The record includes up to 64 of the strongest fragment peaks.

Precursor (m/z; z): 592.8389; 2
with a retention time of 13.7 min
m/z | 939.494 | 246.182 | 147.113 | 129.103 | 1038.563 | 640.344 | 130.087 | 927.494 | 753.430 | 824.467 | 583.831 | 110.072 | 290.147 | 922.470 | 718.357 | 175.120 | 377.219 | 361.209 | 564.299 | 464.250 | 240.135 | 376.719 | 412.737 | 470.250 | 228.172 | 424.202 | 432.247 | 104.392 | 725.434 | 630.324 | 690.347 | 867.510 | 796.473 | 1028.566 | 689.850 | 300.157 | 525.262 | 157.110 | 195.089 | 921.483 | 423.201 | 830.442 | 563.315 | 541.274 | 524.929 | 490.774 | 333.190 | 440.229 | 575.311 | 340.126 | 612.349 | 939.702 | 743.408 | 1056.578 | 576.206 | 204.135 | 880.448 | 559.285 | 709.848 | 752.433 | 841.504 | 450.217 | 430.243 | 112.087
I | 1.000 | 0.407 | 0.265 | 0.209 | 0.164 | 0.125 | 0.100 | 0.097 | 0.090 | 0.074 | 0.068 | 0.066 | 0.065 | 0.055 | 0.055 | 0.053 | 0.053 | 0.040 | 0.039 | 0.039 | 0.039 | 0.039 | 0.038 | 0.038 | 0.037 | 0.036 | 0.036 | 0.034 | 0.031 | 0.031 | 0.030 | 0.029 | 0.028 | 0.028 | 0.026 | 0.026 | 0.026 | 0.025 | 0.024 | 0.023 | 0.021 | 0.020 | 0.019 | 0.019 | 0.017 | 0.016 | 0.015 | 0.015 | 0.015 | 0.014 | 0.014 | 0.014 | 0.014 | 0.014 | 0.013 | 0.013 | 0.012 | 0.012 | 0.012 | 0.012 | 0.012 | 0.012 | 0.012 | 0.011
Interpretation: RPGETVIADVK
Est. probability: 99%
PTMs: none; Chemical formula: C51H89N15O17; Mass error: +6.0 ppm; Intensity explained: 75%; Backbone bonds with an ion: 8 of 10; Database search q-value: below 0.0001; Protein: Phosphomannomutase (DVU_0685, Q72E93); Protein positions: 270-280; Species: Nitratidesulfovibrio vulgaris; Residues the ladder does not order: P2-E4
Annotated peaks: 112.087 [R-NH3 immonium], 129.103 [y1-H2O], 130.087 [y1-NH3], 147.113 [y1], 228.172 [y2-H2O], 246.182 [y2], 300.157 [int. IAD], 361.209 [y3], 377.219 [b7^2], 412.737 [b8^2], 423.201 [b4-NH3], 432.247 [y4], 440.229 [b4], 470.250 [b9^2], 541.274 [b5], 583.831 [parent-H2O^2], 612.349 [a6], 640.344 [b6], 725.434 [a7], 753.430 [b7], 796.473 [a8], 824.467 [b8], 921.483 [b9-H2O], 922.470 [b9-NH3], 939.494 [b9], 1028.566 [y10], 1038.563 [b10]

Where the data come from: Organisms in this study: Nitratidesulfovibrio vulgaris str. Hildenborough and Methanococcus maripaludis S2. Conditions of this sample: material: whole cells; medium: CCMA medium, anaerobic, 37 °C; time: stationary phase. Proteins were cut into peptides with trypsin. Measured on Orbitrap Exploris 480 (HCD).